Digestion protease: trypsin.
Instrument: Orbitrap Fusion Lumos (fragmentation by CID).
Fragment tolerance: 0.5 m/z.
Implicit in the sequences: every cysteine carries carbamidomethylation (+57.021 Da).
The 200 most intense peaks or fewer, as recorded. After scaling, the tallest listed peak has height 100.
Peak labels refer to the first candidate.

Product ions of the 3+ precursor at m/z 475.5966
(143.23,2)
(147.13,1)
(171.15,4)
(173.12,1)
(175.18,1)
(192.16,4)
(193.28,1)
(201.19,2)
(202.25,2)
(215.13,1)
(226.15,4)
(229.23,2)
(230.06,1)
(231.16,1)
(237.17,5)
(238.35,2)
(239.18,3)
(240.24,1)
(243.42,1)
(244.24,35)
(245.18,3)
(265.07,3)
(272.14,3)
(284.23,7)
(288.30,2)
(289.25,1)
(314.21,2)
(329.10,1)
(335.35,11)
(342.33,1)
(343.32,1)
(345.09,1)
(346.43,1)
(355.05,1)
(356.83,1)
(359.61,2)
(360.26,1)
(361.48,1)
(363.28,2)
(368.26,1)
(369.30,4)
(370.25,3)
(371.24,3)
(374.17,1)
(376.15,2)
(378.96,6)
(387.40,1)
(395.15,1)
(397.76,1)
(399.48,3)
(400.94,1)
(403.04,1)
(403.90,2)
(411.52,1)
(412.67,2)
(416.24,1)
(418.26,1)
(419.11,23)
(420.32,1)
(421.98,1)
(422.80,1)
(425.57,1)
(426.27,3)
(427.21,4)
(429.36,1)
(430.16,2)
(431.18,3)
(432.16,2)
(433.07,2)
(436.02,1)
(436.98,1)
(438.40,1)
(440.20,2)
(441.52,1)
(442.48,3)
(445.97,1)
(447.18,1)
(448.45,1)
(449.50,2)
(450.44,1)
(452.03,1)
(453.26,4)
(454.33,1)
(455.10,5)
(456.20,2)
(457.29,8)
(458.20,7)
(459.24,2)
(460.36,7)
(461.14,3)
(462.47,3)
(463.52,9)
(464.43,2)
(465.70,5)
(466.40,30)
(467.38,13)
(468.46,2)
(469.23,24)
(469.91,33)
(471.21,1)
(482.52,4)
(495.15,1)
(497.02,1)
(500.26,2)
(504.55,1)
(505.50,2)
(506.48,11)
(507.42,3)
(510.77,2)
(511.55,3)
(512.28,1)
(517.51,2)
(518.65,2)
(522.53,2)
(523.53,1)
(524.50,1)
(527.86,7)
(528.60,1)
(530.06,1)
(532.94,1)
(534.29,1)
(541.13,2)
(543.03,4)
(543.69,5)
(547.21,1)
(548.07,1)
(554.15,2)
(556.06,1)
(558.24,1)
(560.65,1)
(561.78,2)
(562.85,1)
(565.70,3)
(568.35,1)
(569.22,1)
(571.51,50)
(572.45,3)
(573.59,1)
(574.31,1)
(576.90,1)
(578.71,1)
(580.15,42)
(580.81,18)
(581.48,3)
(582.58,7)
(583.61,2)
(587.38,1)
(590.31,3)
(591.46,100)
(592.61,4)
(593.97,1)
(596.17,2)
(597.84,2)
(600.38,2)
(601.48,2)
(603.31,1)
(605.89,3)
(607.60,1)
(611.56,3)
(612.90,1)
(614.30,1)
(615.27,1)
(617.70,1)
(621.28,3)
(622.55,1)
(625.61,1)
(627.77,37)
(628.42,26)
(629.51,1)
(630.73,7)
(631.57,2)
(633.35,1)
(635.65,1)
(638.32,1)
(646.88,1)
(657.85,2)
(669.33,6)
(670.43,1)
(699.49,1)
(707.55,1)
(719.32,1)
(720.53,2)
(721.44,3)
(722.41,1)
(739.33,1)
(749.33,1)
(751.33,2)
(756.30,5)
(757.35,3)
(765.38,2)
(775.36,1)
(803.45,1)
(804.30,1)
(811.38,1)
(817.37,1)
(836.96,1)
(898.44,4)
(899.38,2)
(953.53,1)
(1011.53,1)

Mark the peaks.
244.24 [y2 +PK], 669.33 [y7], 335.35 [y7++], 463.52 [y9++ +QK], 571.51 [y11++ +SE], 627.77 [y12++ +L], 171.15 [b2 +GL], 284.23 [b3 +L], 371.24 [b4 +S], 628.42 [b6 +EQ], 591.46 [b12++], 419.11 [y12+++ or b8-NH3++], 469.91 [p-H2O+++], 629.51 [b6 isotope], 670.43 [y7 isotope]

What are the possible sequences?
GLLSEQKPVGGDPK 99%

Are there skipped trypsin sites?
No missed cleavages.